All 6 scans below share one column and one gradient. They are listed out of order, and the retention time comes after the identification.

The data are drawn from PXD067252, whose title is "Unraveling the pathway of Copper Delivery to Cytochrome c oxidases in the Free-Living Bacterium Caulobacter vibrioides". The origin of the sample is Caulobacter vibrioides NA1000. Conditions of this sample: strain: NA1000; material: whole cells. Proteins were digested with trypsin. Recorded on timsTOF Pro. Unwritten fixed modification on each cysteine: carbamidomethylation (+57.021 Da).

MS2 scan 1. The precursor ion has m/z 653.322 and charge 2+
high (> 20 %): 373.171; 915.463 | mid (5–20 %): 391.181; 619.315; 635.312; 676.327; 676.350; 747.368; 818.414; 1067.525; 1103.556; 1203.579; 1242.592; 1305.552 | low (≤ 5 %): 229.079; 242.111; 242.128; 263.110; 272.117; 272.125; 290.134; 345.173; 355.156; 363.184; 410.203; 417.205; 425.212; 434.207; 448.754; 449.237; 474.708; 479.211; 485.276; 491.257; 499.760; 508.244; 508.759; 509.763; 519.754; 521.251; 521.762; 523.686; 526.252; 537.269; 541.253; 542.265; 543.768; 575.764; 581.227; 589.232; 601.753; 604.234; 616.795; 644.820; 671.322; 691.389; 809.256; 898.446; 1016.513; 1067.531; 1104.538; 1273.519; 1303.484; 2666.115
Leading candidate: TTSTPAAGQGASTR (confidence 99%)
Peak identities:
ion	m/z
b3-H2O	272.125
b3	290.134
a4	363.184
b4-H2O	373.171
b4	391.181
y4-NH3	417.205
internal PAAGQ	425.212
y5	491.257
y11++	508.759
y6	619.315
y8	747.368
y9	818.414
y10	915.463
y11	1016.513
RT (min): 13.0

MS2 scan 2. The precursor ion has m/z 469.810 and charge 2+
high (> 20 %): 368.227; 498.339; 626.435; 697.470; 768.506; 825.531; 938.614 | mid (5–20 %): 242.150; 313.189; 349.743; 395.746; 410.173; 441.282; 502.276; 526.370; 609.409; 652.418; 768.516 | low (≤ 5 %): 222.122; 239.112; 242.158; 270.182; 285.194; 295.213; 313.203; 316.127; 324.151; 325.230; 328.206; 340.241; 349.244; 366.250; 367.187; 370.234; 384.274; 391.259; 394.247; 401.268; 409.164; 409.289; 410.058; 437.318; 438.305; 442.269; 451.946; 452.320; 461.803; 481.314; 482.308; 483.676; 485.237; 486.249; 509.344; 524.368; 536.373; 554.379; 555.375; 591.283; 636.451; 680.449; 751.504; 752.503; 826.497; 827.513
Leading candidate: LGAAKLPIR (confidence 99%)
Peak identities:
ion	m/z
b3	242.150
a4	285.194
b4	313.189
y6++	349.244
y3-NH3	368.227
b5	441.282
internal KLPI	452.320
y4-NH3	481.314
y4	498.339
y5-NH3	609.409
y5	626.435
y6-NH3	680.449
y6	697.470
y7	768.506
y8	825.531
p	938.614
RT (min): 25.8

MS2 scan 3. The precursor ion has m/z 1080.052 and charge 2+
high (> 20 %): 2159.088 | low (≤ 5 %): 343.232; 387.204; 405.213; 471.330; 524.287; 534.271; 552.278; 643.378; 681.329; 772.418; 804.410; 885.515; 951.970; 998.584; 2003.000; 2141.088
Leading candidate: GVTFFESETYLIEGDKPVK (confidence 99%)
Peak identities:
ion	m/z
y3	343.232
b4-H2O	387.204
b4	405.213
y4	471.330
a5	524.287
b5-H2O	534.271
b5	552.278
y6	643.378
b6	681.329
y7	772.418
y14++	804.410
y8	885.515
y9	998.584
y17	2003.000
p	2159.088
RT (min): 40.3

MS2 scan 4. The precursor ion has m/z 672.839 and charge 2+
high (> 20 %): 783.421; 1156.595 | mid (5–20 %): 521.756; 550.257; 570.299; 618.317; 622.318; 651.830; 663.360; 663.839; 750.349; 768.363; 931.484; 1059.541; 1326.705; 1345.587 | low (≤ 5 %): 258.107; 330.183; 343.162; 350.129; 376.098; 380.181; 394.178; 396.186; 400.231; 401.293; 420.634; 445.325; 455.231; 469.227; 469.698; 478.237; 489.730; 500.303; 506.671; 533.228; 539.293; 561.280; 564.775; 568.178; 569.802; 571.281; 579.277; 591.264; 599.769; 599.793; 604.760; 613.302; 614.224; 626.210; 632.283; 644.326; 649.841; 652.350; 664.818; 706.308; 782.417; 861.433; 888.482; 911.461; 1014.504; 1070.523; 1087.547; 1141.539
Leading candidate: TSPQALEREEGK (confidence 99%)
Peak identities:
ion	m/z
b4-H2O	396.186
y9-NH3++	521.756
y10-H2O++	569.802
y10-NH3++	570.299
b10++	571.281
b11-NH3++	591.264
b11++	599.793
y11-H2O++	613.302
y5	618.317
y11++	622.318
p-H2O++	663.839
y8	931.484
y9	1059.541
b10	1141.539
y10	1156.595
RT (min): 16.5

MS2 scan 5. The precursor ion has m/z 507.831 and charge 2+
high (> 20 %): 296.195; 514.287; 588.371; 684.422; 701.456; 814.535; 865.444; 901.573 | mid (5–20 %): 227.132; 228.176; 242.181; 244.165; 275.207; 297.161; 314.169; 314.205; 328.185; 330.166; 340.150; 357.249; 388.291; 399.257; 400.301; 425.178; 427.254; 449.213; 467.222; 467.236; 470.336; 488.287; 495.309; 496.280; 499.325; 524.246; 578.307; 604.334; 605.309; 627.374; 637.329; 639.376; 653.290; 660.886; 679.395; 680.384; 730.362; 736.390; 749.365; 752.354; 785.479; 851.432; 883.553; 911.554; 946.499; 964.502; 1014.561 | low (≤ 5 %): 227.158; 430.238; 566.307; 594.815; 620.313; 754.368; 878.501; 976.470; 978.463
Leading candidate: LSLIAEIKK (confidence 99%)
Peak identities:
ion	m/z
y2	275.207
b3-H2O	296.195
internal IAE	314.169
b3	314.205
y3	388.291
y7-NH3++	399.257
internal LIAE	427.254
p-NH3++	499.325
y5	588.371
b6	627.374
y6-NH3	684.422
y6	701.456
y7	814.535
y8-H2O	883.553
y8	901.573
RT (min): 32.5

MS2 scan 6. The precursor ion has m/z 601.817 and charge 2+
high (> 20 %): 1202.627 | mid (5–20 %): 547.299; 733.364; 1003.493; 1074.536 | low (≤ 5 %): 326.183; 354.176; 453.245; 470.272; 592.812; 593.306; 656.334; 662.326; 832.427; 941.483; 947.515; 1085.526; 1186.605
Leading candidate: KAGNVADWVSR (confidence 99%)
Peak identities:
ion	m/z
b4-NH3	354.176
b5-NH3	453.245
b5	470.272
y4	547.299
p-H2O++	592.812
p-NH3++	593.306
b7	656.334
y5	662.326
y6	733.364
y7	832.427
b9	941.483
y9	1003.493
y10	1074.536
p	1202.627
RT (min): 25.4